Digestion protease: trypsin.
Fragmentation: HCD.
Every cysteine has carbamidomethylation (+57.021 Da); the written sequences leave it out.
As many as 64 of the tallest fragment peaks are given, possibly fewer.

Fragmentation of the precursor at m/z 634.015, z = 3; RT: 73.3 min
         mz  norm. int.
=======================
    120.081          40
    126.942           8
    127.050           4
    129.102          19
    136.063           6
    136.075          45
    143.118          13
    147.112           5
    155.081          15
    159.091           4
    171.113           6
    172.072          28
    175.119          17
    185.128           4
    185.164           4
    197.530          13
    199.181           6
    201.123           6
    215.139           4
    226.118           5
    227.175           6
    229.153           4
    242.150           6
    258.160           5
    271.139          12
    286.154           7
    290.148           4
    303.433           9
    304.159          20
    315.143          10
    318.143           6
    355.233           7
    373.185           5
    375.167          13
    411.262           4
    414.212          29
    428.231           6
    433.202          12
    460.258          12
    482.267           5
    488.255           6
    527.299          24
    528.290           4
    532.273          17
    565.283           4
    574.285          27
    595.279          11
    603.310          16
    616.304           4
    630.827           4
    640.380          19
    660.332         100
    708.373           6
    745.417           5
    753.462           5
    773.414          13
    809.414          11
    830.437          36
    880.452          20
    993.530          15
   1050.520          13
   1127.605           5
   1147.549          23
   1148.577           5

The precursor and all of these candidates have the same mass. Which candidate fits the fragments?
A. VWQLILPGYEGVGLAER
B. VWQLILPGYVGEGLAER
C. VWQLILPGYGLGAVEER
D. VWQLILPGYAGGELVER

Answer: C

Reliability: secure
Explained peaks:
* 175.119 = y1
* 304.159 = y2
* 433.202 = y3
* 532.273 = y4
* 603.310 = y5
* 660.332 = y6
* 773.414 = y7
* 830.437 = y8
* 1050.520 = y10
* 574.285 = y11(2+)
* 630.827 = y12(2+)
* 286.154 = b2
* 414.212 = b3
* 527.299 = b4
* 640.380 = b5
* 753.462 = b6
* 1127.605 = b10
* 488.255 = y9-H2O(2+)
* 565.283 = y11-H2O(2+)
* 258.160 = a2
* 143.118 = internal-GL-CO
* 155.081 = internal-PG
* 171.113 = internal-GL
* 199.181 = internal-LI-CO
* 227.175 = internal-LI
* 242.150 = internal-QL
* 315.143 = internal-WQ
* 318.143 = internal-PGY
* 355.233 = internal-QLI
* 375.167 = internal-PGYG
* 428.231 = internal-WQL
* 136.075 = Y immonium
* 159.091 = W immonium